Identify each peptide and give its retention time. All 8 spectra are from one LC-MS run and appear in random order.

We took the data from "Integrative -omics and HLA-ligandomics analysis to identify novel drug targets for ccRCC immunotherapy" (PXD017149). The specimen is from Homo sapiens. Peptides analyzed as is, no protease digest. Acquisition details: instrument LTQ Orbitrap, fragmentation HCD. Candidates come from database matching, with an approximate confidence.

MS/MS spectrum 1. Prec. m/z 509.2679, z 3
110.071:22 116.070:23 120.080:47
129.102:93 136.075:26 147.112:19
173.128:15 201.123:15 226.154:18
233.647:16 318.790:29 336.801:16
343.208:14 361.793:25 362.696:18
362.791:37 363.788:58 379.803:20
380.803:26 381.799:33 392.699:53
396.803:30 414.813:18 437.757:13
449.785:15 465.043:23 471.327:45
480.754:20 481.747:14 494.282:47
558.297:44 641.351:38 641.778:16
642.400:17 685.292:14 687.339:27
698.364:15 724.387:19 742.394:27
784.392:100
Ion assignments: {"y7": 784.392, "y7^2": 392.699, "b4": 494.282, "imm. F": 120.080, "y5": 558.297, "b5": 641.351, "y6": 687.339, "b6": 742.394, "imm. H": 110.071, "b6-H2O": 724.387, "b6-H2O^2": 362.696, "y3": 343.208}
Top candidate: RHSIFTPETNPRA
Reliability: high, 99%
tR = 37.1 min

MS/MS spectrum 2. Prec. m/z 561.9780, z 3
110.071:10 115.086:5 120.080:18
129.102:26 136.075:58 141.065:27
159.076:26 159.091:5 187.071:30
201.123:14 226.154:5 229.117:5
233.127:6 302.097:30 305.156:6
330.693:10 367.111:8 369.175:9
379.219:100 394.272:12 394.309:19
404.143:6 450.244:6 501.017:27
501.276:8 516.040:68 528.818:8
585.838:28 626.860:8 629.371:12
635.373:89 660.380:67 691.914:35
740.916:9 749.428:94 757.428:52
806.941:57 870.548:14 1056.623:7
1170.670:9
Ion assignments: {"y13^2": 749.428, "y11^2": 635.373, "y14^2": 806.941, "y12^2": 691.914, "b3": 302.097, "b2": 187.071, "y10^2": 585.838, "a2": 159.076, "y8": 870.548, "int(DI-CO)": 201.123, "y6": 629.371, "y13-NH3^2": 740.916, "y10": 1170.670, "y9^2": 528.818, "y5": 501.276, "y11-NH3^2": 626.860, "y9": 1056.623, "imm. W": 159.091, "int(DI)": 229.117}
Top candidate: ADDIVNWLKKRTGPA
Reliability: high, 99%
tR = 60.3 min

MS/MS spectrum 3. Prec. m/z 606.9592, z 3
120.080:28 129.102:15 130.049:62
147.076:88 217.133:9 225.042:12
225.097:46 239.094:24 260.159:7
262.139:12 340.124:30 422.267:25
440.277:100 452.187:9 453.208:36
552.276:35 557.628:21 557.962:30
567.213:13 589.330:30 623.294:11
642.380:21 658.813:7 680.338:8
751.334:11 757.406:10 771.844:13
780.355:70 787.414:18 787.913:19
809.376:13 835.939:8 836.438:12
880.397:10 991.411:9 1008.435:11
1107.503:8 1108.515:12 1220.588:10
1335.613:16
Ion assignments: {"y1": 147.076, "b14^2": 780.355, "y1-NH3": 130.049, "b2": 225.097, "b4": 453.208, "b5": 552.276, "b3": 340.124, "b14-NH3^2": 771.844, "b7": 809.376, "b10": 1108.515, "b11^2": 623.294, "int(DHAQ)": 452.187, "b6": 680.338, "b12^2": 658.813, "y2": 260.159}
Top candidate: SHDLVQEAIDHAQDLQ
Reliability: high, 99%
tR = 68.1 min

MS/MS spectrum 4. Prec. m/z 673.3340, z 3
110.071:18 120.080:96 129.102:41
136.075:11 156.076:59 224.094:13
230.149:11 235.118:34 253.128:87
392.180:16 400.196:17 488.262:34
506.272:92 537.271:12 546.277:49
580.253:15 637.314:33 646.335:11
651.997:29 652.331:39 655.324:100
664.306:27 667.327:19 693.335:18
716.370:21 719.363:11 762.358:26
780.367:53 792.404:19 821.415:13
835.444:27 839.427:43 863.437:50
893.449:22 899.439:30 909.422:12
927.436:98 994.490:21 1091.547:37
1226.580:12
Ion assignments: {"b7": 927.436, "imm. F": 120.080, "y2": 253.128, "y1": 156.076, "b6": 780.367, "b7-CH4SO": 863.437, "y9^2": 546.277, "p-CH4SO^3 13C": 652.331, "y9": 1091.547, "y2-H2O": 235.118, "a7": 899.439, "p-CH4SO^3": 651.997, "y5": 664.306, "b6-H2O": 762.358, "y7": 893.449, "b6-CH4SO": 716.370, "y8": 994.490, "y6": 792.404, "p-H2O^3": 667.327, "b5": 693.335, "imm. H": 110.071, "y3": 400.196, "b4": 580.253, "b7-H2O": 909.422, "y9-H2O^2": 537.271, "b10": 1226.580, "imm. Y": 136.075, "b12-H2O^2": 719.363, "int(TK)": 230.149}
Top candidate: ERM[Oxidation]FLSFPTTKTYFPH
Reliability: high, 99%
tR = 66.2 min

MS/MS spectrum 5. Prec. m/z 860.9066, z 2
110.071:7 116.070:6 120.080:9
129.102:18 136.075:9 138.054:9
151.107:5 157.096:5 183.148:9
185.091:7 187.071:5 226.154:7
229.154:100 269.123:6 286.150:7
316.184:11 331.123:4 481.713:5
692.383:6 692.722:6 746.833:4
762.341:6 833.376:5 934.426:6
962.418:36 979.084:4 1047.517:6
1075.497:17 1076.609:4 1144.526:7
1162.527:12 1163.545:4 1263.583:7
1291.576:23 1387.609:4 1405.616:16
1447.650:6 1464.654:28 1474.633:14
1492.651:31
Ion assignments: {"y2": 229.154, "b8": 962.418, "b13": 1492.651, "a13": 1464.654, "b11": 1291.576, "b9": 1075.497, "b12": 1405.616, "b13-H2O": 1474.633, "b10": 1162.527, "y3": 316.184, "imm. Y": 136.075, "b10-H2O": 1144.526, "int(PS)": 185.091, "b2": 286.150, "a11": 1263.583, "a8": 934.426, "b6": 762.341, "b2-NH3": 269.123, "int(PS-CO)": 157.096, "b8^2": 481.713, "b7": 833.376, "b13^2": 746.833, "int(SEN)": 331.123, "b12-H2O": 1387.609}
Top candidate: ERPSYEAELSENSPI
Reliability: high, 99%
tR = 60.1 min

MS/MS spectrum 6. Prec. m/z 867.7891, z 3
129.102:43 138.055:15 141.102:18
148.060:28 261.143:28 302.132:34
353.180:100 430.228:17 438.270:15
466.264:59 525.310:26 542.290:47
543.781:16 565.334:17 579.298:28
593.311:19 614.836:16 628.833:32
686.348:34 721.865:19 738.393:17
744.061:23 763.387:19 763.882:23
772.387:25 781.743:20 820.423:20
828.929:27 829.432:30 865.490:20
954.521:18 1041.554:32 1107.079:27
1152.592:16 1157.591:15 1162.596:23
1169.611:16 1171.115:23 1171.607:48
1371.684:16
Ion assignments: {"b12^2": 686.348, "b11^2": 628.833, "y9-NH3": 1041.554, "b15^2 13C": 829.432, "y2": 261.143, "b10^2": 579.298, "y1": 148.060, "b15^2": 828.929, "b20^2": 1107.079, "b5": 525.310, "b14^2": 772.387, "b21-NH3^2": 1162.596, "b21^2": 1171.115, "b14-NH3^2": 763.882, "b15-NH3^2": 820.423, "b8": 865.490, "b14-H2O^2": 763.387, "b13^2": 721.865, "a2": 141.102, "b12": 1371.684, "b10": 1157.591}
Top candidate: APSLRPKDYEVDATLKSLNNQIE
Reliability: high, 99%
tR = 65.0 min

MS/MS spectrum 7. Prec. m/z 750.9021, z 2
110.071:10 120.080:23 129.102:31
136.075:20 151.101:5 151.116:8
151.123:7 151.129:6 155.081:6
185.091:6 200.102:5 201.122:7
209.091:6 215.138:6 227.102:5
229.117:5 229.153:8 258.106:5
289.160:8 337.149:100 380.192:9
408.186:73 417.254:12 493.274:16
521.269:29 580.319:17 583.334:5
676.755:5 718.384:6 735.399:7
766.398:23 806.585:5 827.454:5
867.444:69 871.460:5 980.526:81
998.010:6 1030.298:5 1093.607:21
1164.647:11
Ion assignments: {"b3": 337.149, "y8": 980.526, "b4": 408.186, "y7": 867.444, "b5": 521.269, "y6": 766.398, "y9": 1093.607, "imm. Y": 136.075, "y5": 580.319, "a5": 493.274, "y4": 417.254, "y10": 1164.647, "a4": 380.192, "y3": 289.160, "b7": 735.399, "b2": 209.091, "int(IT)": 215.138, "int(QA)": 200.102}
Top candidate: [Gln->pyro-Glu]-QPQAIITWYKRGG
Reliability: high, 99%
tR = 72.0 min

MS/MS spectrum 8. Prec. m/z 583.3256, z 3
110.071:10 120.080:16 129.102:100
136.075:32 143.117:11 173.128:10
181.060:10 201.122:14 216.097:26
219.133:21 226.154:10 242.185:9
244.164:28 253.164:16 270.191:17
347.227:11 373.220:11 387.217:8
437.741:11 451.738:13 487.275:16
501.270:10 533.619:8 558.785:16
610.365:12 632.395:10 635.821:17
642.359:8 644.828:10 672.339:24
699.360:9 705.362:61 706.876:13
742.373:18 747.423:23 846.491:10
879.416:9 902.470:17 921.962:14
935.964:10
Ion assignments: {"imm. Y": 136.075, "y7": 747.423, "y2": 219.133, "b2": 270.191, "b11-H2O^2": 635.821, "b7": 902.470, "b2-NH3": 253.164, "b9^2": 558.785, "y2-H2O": 201.122, "b7^2": 451.738, "b5": 610.365, "y3": 347.227, "b8^2": 501.270, "b11^2": 644.828, "y6": 632.395, "y8": 846.491, "b6^2": 387.217}
Top candidate: LRPKDYEVDATLKSL
Reliability: high, 99%
tR = 55.7 min